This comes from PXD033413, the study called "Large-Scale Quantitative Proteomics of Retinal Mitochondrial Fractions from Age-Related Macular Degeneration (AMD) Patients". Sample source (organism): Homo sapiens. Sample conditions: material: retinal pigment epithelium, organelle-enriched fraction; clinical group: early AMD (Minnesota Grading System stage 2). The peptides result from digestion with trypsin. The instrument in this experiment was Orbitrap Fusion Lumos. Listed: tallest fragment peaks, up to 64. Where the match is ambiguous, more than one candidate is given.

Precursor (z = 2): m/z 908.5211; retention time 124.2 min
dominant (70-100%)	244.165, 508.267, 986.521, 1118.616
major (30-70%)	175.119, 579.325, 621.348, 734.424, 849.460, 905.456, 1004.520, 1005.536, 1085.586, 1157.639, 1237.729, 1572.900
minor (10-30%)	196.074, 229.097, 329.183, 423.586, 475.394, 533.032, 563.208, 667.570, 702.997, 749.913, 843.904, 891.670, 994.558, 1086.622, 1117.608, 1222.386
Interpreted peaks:
ion	m/z
y2 +PK	244.165
y11	1237.729
b4	329.183
b6 +IH	579.325
b10	1005.536
b11 +I	1118.616
b15	1572.900
ID: SVAAIHPSLEIPMLIPK
Posterior probability: 0.90
Calculated monoisotopic mass: 1815.0328 Da | Cleavages seen: 5 of 16 | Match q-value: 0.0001 | Taxon: Homo sapiens | Order not shown by the fragments: S1-A4, I5-H6, P7-E10, P12-I15, P16-K17